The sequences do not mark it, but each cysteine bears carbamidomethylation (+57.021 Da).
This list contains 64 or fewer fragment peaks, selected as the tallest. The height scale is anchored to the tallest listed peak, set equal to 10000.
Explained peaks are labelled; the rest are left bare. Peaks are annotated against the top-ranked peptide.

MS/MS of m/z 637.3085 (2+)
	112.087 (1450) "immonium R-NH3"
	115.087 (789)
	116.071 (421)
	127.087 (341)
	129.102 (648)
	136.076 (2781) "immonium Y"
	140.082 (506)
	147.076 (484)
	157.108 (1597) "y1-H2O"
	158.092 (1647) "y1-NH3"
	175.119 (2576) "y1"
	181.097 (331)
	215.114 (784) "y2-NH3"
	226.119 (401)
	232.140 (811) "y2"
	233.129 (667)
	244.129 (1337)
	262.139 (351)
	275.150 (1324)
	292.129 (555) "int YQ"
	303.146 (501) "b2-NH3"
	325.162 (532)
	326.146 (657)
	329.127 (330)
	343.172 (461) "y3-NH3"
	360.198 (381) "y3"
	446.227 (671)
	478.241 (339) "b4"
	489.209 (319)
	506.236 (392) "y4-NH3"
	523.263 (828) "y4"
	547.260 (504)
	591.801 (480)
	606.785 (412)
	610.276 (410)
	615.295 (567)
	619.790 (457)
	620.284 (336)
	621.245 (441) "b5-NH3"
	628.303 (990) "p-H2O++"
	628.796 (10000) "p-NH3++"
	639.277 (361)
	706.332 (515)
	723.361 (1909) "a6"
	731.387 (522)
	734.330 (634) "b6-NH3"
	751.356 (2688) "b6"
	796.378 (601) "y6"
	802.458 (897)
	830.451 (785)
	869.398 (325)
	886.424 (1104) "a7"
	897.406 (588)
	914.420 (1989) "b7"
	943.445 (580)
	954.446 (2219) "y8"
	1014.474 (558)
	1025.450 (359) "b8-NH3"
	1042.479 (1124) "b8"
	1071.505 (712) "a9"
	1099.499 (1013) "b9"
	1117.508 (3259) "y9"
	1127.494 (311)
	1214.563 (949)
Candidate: RYGTCIYQGR
Estimated probability: 99%
Modified residues: only the fixed ones
Formula: C54H84N18O16S
Matched intensity: 69%
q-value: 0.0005
Residues whose order the peaks leave open: G3-T4, C5-I6

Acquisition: The biological material was derived from Homo sapiens. Recorded for this sample: material: sputum. Enzyme: trypsin. Analysis was carried out on Q Exactive HF.